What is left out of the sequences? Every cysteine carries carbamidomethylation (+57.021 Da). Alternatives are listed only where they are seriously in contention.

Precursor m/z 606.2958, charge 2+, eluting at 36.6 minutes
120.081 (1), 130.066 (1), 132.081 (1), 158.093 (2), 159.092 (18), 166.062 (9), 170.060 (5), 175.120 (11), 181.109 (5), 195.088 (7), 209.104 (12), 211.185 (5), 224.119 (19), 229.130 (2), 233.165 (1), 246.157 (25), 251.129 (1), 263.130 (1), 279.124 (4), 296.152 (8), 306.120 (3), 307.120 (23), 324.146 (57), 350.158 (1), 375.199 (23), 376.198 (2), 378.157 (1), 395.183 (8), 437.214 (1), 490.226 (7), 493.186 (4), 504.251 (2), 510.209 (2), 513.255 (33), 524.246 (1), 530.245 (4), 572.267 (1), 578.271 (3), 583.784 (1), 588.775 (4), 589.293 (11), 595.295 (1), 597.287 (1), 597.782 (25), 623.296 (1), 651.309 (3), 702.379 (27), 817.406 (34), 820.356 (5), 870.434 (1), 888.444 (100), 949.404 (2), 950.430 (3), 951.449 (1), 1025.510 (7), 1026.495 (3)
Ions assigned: 175.12 is y1; 246.16 is y2; 375.20 is y3; 490.23 is y4; 589.29 is y5; 702.38 is y6; 817.41 is y7; 888.44 is y8; 1025.51 is y9; 513.26 is y9++; 324.15 is b2; 395.18 is b3; 510.21 is b4; 623.30 is b5; 158.09 is y1-NH3; 229.13 is y2-NH3; 572.27 is y5-NH3; 870.43 is y8-H2O; 504.25 is y9-H2O++; 296.15 is a2; 597.29 is p-H2O++; 597.78 is p-NH3++; 181.11 is internal-HA-CO; 209.10 is internal-HA; 437.21 is internal-HADI; 159.09 is imm(W)
Potential peptides:
1) WHADIVDEAR (confidence 0.99)
Share of listed intensity explained: 77%
Bond coverage: 9 of 9
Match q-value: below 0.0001
Measured neutral mass: 1210.577 Da
Order not fixed by the main ion series: none

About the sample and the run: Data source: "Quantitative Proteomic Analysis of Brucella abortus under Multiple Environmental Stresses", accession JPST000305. The biological material was derived from Brucella abortus. The sample: strain: 104-M; material: cells. Enzyme used for proteolysis: trypsin. These spectra were measured on Q Exactive.